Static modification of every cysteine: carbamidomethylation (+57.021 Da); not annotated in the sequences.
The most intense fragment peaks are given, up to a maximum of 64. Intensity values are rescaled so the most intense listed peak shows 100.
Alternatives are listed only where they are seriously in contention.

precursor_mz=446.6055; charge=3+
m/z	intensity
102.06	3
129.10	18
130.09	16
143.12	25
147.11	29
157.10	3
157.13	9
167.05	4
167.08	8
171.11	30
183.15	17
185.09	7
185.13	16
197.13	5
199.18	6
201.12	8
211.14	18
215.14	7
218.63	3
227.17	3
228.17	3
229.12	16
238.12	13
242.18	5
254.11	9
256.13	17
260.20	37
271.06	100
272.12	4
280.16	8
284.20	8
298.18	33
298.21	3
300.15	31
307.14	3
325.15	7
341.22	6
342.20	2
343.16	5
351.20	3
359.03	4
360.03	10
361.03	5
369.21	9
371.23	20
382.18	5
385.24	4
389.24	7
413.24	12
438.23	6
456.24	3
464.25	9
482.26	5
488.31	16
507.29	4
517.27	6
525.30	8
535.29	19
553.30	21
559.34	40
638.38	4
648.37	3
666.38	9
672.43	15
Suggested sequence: PLSPSALIAVEIK
Probability correct: 0.99
Modified residues: none
Monoisotopic mass: 1336.7966 Da
Precursor error: -1.4 ppm
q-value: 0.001
Neutral mass: 1336.795 Da
Order taken from the database: P1-L2, P4-S5
Assigned peaks: 559.34: y5 | 260.20: y2 | 298.18: b3 | 300.15: internal AVE | 171.11: internal AV | 147.11: y1 | 143.12: internal AV-CO | 553.30: b6 | 371.23: y3-H2O | 535.29: b6-H2O | 211.14: b2 | 129.10: y1-H2O | 256.13: internal PSA | 183.15: a2 | 130.09: y1-NH3 | 185.13: internal AL | 229.12: internal VE | 488.31: y4 | 672.43: y6 | 238.12: internal PSA-H2O | 413.24: internal IAVE | 369.21: internal PSAL | 464.25: b5-H2O | 254.11: internal SPS-H2O | 157.13: internal AL-CO | 666.38: b7 | 167.08: internal SP-H2O | 201.12: internal LS | 284.20: internal IAV | 525.30: a6 | 280.16: b3-H2O | 389.24: y3 | 185.09: internal SP | 199.18: internal LI-CO | 482.26: b5 | 343.16: internal SPSA | 242.18: y2-H2O | 638.38: a7 | 272.12: internal SPS | 385.24: internal SALI | 157.10: internal SP-CO | 102.06: imm E | 648.37: b7-H2O | 298.21: internal ALI | 227.17: internal LI | 342.20: internal VEI

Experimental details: In terms of species, the sample is from Rattus norvegicus. Experimental condition: method: nanoLC-MS/MS, data-dependent acquisition, label-free. Cleavage enzyme: trypsin.